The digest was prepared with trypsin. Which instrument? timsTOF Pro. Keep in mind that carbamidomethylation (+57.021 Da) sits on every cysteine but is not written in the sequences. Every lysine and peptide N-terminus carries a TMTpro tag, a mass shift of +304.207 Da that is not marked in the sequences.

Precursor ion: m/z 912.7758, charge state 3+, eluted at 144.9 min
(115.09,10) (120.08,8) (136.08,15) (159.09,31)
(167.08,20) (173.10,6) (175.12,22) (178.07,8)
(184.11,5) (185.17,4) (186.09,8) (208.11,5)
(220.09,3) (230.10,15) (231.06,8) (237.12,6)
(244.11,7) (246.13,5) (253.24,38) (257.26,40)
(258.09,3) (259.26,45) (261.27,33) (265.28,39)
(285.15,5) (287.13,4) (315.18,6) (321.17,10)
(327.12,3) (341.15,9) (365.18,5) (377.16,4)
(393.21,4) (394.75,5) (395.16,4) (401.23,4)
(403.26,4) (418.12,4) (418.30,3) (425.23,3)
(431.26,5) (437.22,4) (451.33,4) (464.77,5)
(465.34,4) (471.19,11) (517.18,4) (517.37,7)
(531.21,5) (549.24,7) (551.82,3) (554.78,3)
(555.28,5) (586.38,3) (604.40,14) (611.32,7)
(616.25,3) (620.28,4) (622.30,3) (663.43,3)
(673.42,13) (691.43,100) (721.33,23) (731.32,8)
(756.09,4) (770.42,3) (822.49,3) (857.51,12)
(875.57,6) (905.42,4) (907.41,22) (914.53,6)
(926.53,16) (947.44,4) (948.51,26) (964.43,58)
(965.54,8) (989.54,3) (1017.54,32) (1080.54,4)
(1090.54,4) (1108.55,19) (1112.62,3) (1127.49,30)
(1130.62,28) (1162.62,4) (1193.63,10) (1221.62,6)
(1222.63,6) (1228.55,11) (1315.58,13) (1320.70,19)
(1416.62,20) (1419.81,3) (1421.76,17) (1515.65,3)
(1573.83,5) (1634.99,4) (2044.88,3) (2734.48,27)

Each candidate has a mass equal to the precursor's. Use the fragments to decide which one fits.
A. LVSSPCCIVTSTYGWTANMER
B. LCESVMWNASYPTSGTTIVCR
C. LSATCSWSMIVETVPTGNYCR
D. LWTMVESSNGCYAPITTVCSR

It's A: LVSSPCCIVTSTYGWTANMER. Matched b and y ions stand at 19 for A, 2 for B, 2 for C and 3 for D.

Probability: 0.99
Interpreted peaks:
* 136.08 = immonium Y
* 159.09 = immonium W
* 175.12 = y1
* 186.09 = internal AN
* 287.13 = y2-NH3
* 418.12 = internal PCC
* 418.30 = b1
* 517.37 = b2
* 549.24 = y4
* 586.38 = b3-H2O
* 604.40 = b3
* 620.28 = y5
* 663.43 = a4
* 673.42 = b4-H2O
* 691.43 = b4
* 721.33 = y6
* 731.32 = internal PCCIVT
* 907.41 = y7
* 948.51 = b6
* 964.43 = y8
* 1080.54 = a7
* 1090.54 = b7-H2O
* 1108.55 = b7
* 1127.49 = y9
* 1193.63 = a8
* 1221.62 = b8
* 1222.63 = b8 iso1
* 1228.55 = y10
* 1315.58 = y11
* 1320.70 = b9
* 1416.62 = y12
* 1421.76 = b10